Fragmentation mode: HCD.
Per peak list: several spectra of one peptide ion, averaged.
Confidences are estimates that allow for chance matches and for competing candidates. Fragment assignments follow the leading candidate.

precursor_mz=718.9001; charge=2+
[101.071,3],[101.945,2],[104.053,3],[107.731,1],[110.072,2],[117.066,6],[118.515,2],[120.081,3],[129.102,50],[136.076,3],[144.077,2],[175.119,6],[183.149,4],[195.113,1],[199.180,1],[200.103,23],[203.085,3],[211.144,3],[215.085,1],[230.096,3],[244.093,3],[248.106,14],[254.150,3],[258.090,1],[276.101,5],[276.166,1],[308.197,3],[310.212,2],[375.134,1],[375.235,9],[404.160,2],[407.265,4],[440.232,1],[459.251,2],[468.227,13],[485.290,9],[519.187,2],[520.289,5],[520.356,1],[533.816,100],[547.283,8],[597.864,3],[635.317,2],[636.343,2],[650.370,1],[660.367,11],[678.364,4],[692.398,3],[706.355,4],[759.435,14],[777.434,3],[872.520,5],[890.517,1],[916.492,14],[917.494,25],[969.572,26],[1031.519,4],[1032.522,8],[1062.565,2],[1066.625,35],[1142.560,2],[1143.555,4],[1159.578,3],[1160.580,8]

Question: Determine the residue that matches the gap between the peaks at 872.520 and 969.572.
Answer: The residue mass of proline (P) is 97.053, which matches the gap of 97.052.

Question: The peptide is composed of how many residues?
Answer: Its length is 13 residues.

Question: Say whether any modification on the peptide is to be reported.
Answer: Yes, the peptide is modified: cyclised carbamidomethylation on C1.

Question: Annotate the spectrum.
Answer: y1 at 175.119, internal PI-28 at 183.149, internal PP at 195.113, internal PI at 211.144, a2 at 215.085, internal PPI at 308.197, internal PIV at 310.212, y3 at 375.235, internal PPIV at 407.265, a4 at 440.232, b4 at 468.227, y9(2+) at 485.290, internal PPIVI at 520.356, y10(2+) at 533.816, y5 at 547.283, y11(2+) at 597.864, a6 at 650.370, y6 at 660.367, b6 at 678.364, y7 at 759.435, b7 at 777.434, y8 at 872.520, b8 at 890.517, y9 at 969.572, b10 at 1062.565, y10 at 1066.625

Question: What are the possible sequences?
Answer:
1. C(+39.99)VKPPIVIGDISR	99%

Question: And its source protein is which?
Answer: 5-methyltetrahydropteroyltriglutamate--homocysteine methyltransferase (metE, P25665), residues 516 to 528.